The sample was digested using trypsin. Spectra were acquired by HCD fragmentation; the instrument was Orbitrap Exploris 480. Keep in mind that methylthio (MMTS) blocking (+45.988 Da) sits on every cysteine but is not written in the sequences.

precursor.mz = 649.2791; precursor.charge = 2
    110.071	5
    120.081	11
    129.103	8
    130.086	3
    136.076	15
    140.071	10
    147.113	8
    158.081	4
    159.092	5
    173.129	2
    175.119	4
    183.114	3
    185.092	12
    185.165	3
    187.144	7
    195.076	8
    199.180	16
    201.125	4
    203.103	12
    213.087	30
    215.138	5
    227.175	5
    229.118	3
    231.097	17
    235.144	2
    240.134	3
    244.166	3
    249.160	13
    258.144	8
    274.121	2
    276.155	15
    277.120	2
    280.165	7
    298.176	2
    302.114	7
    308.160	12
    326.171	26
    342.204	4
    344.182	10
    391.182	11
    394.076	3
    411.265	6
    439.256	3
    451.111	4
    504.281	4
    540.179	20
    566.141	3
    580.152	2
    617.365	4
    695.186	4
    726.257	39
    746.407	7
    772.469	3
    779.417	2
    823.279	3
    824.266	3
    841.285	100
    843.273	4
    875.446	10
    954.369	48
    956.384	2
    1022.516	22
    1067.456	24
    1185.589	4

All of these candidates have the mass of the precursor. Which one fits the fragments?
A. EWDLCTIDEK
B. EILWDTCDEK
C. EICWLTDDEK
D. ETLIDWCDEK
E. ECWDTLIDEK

D - ETLIDWCDEK.

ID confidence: 99%
What each peak is:
  129.103 y1-H2O+
  130.086 y1-NH3+
  147.113 y1+
  159.092 immonium W
  187.144 int TL-CO
  199.180 int LI-CO
  201.125 int ID-CO
  203.103 a2+
  213.087 b2-H2O+
  215.138 int TL
  227.175 int LI
  229.118 int ID
  231.097 b2+
  258.144 y2-H2O+
  274.121 int DW-CO
  276.155 y2+
  302.114 int DW
  326.171 b3-H2O+
  342.204 int LID
  344.182 b3+
  391.182 y3+
  394.076 int CDE
  439.256 b4-H2O+
  451.111 int DWC
  540.179 y4+
  566.141 int DWCD
  580.152 int WCDE
  726.257 y5+
  823.279 y6-H2O+
  824.266 y6-NH3+
  841.285 y6+
  954.369 y7+
  1067.456 y8+
Further peaks fit a co-eluting peptide: LYFEELSLER (2+, m/z 649.84): y1+ 175.119, y4+ 504.281, y5+ 617.365, y6+ 746.407, y7+ 875.446, y8+ 1022.516